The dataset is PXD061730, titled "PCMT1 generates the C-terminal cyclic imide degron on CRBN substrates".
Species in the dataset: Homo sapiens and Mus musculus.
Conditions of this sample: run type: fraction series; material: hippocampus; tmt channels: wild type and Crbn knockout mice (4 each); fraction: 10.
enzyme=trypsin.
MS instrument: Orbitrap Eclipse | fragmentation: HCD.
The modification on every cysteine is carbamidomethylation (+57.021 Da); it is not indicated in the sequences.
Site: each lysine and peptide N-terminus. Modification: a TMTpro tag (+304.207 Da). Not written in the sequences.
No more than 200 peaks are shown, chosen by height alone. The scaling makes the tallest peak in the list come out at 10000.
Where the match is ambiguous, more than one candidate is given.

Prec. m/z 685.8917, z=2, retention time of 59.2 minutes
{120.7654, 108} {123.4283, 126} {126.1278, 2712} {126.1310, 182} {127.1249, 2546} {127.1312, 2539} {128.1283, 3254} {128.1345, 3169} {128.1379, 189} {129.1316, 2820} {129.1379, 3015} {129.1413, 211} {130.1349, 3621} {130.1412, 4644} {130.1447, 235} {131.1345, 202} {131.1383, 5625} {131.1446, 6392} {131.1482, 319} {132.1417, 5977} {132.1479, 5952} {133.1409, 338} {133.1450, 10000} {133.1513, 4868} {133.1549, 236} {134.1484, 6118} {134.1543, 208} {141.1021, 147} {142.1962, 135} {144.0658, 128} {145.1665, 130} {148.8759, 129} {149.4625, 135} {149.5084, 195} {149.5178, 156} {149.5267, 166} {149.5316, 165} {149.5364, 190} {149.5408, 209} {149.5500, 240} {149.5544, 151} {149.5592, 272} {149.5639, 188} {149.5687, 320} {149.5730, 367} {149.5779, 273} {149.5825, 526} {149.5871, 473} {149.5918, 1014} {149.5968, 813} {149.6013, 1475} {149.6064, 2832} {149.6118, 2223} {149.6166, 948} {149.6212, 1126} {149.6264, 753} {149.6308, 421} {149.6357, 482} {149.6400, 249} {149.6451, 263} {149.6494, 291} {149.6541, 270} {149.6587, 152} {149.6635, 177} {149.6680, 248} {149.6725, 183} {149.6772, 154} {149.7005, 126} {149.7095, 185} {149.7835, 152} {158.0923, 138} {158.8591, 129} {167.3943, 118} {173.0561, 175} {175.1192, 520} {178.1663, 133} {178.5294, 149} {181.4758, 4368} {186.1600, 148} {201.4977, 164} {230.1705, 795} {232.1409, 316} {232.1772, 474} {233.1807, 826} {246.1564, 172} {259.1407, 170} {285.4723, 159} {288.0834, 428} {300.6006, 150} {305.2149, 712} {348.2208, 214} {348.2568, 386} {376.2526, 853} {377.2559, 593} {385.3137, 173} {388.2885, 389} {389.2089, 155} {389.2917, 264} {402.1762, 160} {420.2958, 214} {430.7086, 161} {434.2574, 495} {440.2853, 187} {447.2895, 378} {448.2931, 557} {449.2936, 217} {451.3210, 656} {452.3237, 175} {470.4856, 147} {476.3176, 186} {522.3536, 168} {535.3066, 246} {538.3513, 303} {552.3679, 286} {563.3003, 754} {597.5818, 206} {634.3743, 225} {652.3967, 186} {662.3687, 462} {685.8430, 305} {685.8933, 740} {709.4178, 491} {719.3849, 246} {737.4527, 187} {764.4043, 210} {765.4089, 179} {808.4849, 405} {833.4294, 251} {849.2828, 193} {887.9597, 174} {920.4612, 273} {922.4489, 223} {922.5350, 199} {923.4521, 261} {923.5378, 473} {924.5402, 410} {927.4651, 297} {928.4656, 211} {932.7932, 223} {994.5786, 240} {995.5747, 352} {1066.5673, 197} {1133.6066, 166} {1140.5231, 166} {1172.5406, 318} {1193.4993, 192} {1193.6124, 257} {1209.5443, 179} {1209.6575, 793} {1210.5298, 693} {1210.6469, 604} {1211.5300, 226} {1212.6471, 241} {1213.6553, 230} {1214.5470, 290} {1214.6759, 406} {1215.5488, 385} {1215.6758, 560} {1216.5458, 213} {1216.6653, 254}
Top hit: EEVGNSK (0.90)
Modified residues: only the fixed ones
Chemical formula: C46[13C]14H101N11[15N]4O20
Calculated mass: 1369.7698 Da
Share of listed intensity explained: 64%
Bond coverage: 6 of 6
Protein: Leucine-rich repeat flightless-interacting protein 1 (Lrrfip1, Q3UZ39)
Residues: 715-721
Species: Mus musculus
Matched peaks:
  451.3210 y1+
  538.3513 y2+
  652.3967 y3+
  709.4178 y4+
  808.4849 y5+
  434.2574 b1+
  563.3003 b2+
  662.3687 b3+
  719.3849 b4+
  833.4294 b5+
  920.4612 b6+
  535.3066 a2+
  634.3743 a3+
  685.8933 precursor++
  305.2149 tag ion
  126.1278 tag reporter
  126.1310 tag reporter
  127.1249 tag reporter
  127.1312 tag reporter
  128.1283 tag reporter
  128.1345 tag reporter
  128.1379 tag reporter
  129.1316 tag reporter
  129.1379 tag reporter
  129.1413 tag reporter
  130.1349 tag reporter
  130.1412 tag reporter
  130.1447 tag reporter
  131.1345 tag reporter
  131.1383 tag reporter
  131.1446 tag reporter
  131.1482 tag reporter
  132.1417 tag reporter
  132.1479 tag reporter
  133.1409 tag reporter
  133.1450 tag reporter
  133.1513 tag reporter
  133.1549 tag reporter
  134.1484 tag reporter
  134.1543 tag reporter
  452.3237 y1+ 13C